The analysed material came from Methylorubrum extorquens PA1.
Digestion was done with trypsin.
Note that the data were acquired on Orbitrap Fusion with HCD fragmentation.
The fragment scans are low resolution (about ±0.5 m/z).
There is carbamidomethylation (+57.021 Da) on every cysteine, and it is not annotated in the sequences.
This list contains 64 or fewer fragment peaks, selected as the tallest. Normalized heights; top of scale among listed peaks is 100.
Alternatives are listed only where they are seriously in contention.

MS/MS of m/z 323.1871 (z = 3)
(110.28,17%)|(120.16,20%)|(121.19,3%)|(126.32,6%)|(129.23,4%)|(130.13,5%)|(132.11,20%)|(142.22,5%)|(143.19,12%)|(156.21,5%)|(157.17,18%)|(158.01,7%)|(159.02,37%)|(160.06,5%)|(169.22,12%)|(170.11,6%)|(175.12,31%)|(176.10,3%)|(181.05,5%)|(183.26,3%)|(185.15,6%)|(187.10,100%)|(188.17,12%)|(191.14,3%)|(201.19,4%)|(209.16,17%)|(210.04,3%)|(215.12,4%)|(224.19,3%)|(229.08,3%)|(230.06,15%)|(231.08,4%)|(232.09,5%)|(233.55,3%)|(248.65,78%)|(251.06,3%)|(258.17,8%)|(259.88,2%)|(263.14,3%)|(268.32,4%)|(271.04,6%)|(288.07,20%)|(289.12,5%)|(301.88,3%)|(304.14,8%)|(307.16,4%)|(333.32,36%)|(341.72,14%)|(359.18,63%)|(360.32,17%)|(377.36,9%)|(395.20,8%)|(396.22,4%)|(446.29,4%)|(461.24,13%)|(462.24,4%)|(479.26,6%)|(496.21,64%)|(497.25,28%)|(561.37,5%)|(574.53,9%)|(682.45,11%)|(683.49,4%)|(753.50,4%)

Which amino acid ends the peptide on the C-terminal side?
Arginine, written R.

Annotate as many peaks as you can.
a2 (187.10); y4^2 (248.65); y4 (496.21); y3 (359.18); imm(W) (159.02); y1 (175.12); y4+i (497.25); y2 (288.07); y1-H2O (157.17); y3+i (360.32); y5^2 (341.72); y5 (682.45); y6^2 (377.36); a3 (258.17); y5+i (683.49); y6 (753.50); b2 (215.12)

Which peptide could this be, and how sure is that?
TLAWHAIR
P(correct): 99%